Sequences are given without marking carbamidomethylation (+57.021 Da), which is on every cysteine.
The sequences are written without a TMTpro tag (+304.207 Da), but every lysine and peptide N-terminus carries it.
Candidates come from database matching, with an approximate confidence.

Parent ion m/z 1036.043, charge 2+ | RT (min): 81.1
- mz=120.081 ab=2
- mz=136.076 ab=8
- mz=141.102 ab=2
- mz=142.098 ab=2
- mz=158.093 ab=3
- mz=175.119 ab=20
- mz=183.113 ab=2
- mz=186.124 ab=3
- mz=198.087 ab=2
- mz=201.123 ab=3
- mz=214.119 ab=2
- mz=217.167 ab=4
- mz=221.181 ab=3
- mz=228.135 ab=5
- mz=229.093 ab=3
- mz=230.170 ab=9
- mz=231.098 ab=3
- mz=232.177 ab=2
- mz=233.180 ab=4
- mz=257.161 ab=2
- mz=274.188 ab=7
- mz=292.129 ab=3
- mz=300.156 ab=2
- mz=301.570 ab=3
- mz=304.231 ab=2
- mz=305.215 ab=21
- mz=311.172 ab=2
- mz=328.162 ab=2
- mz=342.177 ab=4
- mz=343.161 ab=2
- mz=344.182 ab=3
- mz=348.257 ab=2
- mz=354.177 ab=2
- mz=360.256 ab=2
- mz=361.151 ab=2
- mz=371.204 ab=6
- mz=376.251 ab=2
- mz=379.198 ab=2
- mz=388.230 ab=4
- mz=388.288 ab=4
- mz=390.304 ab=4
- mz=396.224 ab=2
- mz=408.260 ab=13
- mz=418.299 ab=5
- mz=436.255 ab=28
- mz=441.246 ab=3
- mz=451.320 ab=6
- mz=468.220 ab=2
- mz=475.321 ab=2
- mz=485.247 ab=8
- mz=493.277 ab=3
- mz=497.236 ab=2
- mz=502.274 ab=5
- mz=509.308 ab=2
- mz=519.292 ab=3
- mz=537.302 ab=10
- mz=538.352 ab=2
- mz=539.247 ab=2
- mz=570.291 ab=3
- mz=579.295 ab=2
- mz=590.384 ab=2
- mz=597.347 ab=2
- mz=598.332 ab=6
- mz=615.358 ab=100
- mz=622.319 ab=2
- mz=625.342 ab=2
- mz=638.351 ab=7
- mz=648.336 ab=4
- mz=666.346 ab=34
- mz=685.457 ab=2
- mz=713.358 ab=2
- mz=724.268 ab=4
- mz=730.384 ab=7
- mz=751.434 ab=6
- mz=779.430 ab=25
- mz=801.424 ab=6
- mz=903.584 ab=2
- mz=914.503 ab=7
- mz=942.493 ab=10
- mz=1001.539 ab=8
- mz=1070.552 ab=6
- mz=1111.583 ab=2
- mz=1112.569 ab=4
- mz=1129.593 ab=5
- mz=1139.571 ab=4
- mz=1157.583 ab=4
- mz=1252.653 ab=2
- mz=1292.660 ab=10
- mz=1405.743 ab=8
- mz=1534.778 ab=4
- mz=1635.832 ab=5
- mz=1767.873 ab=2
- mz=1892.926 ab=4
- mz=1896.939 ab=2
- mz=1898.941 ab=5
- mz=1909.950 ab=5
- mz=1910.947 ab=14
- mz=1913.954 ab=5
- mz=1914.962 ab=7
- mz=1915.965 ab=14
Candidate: MTELYQSLADLNNVR (confidence 99%)
Modifications: only the fixed ones; Order taken from the database: none
Matched peaks:
y1	175.12
y2	274.19
y3	388.23
y4	502.27
y5	615.36
y6	730.38
y7	801.42
y8	914.50
y9	1001.54
y10	1129.59
y11	1292.66
y12	1405.74
y13	1534.78
y14	1635.83
b1	436.26
b2	537.30
b3	666.35
b4	779.43
b5	942.49
b6	1070.55
b7	1157.58
y1-17	158.09
y2-17	257.16
y3-17	371.20
y4-17	485.25
y5-17	598.33
y6-17	713.36
y10-18	1111.58
y10-17	1112.57
b2-18	519.29
b3-18	648.34
b7-18	1139.57
b8-18	1252.65
a1	408.26
a2	509.31
a3	638.35
a4	751.43
internal SL-18	183.11
internal NV-28	186.12
internal SL	201.12
internal NV	214.12
internal LN	228.14
internal NN	229.09
internal TE	231.10
internal YQ	292.13
internal LAD	300.16
internal NNV	328.16
internal LNN	342.18
internal DLN	343.16
internal TEL	344.18
internal LNNV	441.25
imm(Y)	136.08
whole tag	305.22

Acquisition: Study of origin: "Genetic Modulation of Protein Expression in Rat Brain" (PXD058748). The biological material was derived from Rattus norvegicus. Experimental condition: material: whole brain. The proteins underwent trypsin digestion. Instrument and fragmentation method: Orbitrap Fusion, HCD.